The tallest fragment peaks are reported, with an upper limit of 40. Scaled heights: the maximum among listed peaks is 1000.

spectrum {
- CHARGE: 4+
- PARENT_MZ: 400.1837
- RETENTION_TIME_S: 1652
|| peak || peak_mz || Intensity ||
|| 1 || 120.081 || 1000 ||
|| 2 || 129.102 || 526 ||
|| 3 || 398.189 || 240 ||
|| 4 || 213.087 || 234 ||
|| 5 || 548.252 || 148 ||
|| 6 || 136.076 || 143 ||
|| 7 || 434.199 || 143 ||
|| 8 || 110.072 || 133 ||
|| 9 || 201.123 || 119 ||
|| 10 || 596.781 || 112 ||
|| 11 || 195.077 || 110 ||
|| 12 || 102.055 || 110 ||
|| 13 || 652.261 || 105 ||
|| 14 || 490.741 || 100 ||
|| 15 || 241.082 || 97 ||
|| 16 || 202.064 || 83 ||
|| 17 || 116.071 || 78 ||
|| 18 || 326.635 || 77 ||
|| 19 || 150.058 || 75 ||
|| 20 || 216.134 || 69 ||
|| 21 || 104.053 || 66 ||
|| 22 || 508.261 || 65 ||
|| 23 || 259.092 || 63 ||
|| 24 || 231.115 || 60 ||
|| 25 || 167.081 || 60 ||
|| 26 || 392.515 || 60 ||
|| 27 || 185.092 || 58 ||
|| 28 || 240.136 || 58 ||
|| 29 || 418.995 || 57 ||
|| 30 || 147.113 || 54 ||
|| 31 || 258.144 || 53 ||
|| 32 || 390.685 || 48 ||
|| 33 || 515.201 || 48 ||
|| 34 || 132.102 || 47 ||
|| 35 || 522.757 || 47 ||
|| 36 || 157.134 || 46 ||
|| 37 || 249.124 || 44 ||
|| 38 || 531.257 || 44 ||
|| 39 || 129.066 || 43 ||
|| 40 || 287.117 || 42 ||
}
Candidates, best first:
1. EEFPDLSKHNNHM: 0.99
Formula: C68H100N20O23S; Calculated monoisotopic mass: 1596.6991 Da; Precursor mass error: +4.1 ppm; Intensity explained: 65%; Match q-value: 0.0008; From protein: creatine kinase (C7ASM1); Position in protein: 18-30; Measured neutral mass: 1596.706 Da; Order not shown by the fragments: none
Peak assignments: 102.055 [a1], 104.053 [immonium M], 110.072 [immonium H], 120.081 [immonium F], 150.058 [y1], 185.092 [int PD-CO], 201.123 [int LS], 213.087 [int PD], 216.134 [int SK], 241.082 [b2-H2O], 259.092 [b2], 287.117 [y2], 326.635 [y5^2], 390.685 [y6^2], 398.189 [y10^3], 434.199 [y7^2], 490.741 [y8^2], 515.201 [y4], 548.252 [y9^2], 596.781 [y10^2], 652.261 [y5]

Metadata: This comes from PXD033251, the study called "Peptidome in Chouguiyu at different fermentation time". Biological source: Siniperca chuatsi. Fish homogenised in 0.01 M HCl, ethanol precipitation of protein, desalting, lyophilisation, Oasis HLB and MCX cleanup; Easy-nLC 1200 C18 90 min gradient, Q Exactive HF-X positive mode, m/z 350-1500, data-dependent top-20 MS/MS. Conditions of this sample: material: fermented fish (Chouguiyu); treatment: spontaneous fermentation; time: 8 days fermentation; extract: peptide extract (0.01 M HCl, ethanol deproteinised). Note that the peptides were measured with no protease digestion. Precursor fragmentation: HCD.